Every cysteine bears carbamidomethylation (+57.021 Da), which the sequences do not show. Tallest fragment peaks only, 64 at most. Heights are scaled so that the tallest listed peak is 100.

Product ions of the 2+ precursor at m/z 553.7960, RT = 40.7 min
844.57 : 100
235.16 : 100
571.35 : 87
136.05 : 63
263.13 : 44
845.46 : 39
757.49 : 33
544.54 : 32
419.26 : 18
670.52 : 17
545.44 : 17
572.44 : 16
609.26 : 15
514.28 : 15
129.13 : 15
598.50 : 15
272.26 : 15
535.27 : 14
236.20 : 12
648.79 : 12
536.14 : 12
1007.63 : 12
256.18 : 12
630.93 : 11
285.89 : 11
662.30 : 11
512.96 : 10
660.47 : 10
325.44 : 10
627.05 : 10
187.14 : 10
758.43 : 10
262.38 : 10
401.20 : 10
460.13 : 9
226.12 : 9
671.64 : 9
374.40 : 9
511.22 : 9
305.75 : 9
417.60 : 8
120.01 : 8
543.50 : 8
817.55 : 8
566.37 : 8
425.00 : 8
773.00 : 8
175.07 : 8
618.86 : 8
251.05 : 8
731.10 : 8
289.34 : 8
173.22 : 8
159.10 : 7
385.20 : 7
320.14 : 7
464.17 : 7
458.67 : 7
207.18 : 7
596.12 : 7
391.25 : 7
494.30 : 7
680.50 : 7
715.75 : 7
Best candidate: VYSSVGELPR
Reliability: 0.99
Modified residues: none
Molecular formula: C49H79N13O16
Theoretical neutral mass: 1105.5768 Da
Error: +0.6 ppm
Bond coverage: 9 of 9
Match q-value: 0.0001
Protein: Small ribosomal subunit protein uS8 (rpsH, A0A1S1PAI5)
Position in protein: 86-95
Organism: Methylorubrum extorquens
Precursor neutral mass: 1105.577 Da
Marked peaks:
844.57 : 100 [y8]
235.16 : 100 [a2]
571.35 : 87 [y5]
136.05 : 63 [imm(Y)]
263.13 : 44 [b2]
845.46 : 39 [y8 M+1]
757.49 : 33 [y7]
544.54 : 32 [precursor-H2O^2]
419.26 : 18 [b4-H2O]
670.52 : 17 [y6]
545.44 : 17 [n/a]
572.44 : 16 [y5 M+1]
609.26 : 15 [n/a]
514.28 : 15 [y4]
129.13 : 15 [n/a]
598.50 : 15 [n/a]
272.26 : 15 [y2]
535.27 : 14 [n/a]
236.20 : 12 [n/a]
648.79 : 12 [n/a]
536.14 : 12 [n/a]
1007.63 : 12 [y9]
256.18 : 12 [n/a]
630.93 : 11 [n/a]
285.89 : 11 [n/a]
662.30 : 11 [n/a]
512.96 : 10 [n/a]
660.47 : 10 [n/a]
325.44 : 10 [n/a]
627.05 : 10 [n/a]
187.14 : 10 [n/a]
758.43 : 10 [y7 M+1]
262.38 : 10 [n/a]
401.20 : 10 [n/a]
460.13 : 9 [n/a]
226.12 : 9 [n/a]
671.64 : 9 [y6 M+1]
374.40 : 9 [n/a]
511.22 : 9 [n/a]
305.75 : 9 [n/a]
417.60 : 8 [n/a]
120.01 : 8 [n/a]
543.50 : 8 [n/a]
817.55 : 8 [b8-H2O]
566.37 : 8 [n/a]
425.00 : 8 [n/a]
773.00 : 8 [n/a]
175.07 : 8 [y1]
618.86 : 8 [n/a]
251.05 : 8 [n/a]
731.10 : 8 [n/a]
289.34 : 8 [n/a]
173.22 : 8 [n/a]
159.10 : 7 [n/a]
385.20 : 7 [y3]
320.14 : 7 [n/a]
464.17 : 7 [n/a]
458.67 : 7 [n/a]
207.18 : 7 [n/a]
596.12 : 7 [n/a]
391.25 : 7 [n/a]
494.30 : 7 [n/a]
680.50 : 7 [n/a]
715.75 : 7 [n/a]

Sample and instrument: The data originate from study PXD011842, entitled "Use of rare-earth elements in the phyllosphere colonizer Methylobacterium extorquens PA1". The analysed material came from Methylorubrum extorquens PA1. Conditions of this sample: strain: PA1; material: bacterial cells; setting: in planta (Arabidopsis thaliana phyllosphere). Cleaved with trypsin. Run on Orbitrap Fusion, fragmented with HCD. The fragment scans are low resolution (about ±0.5 m/z).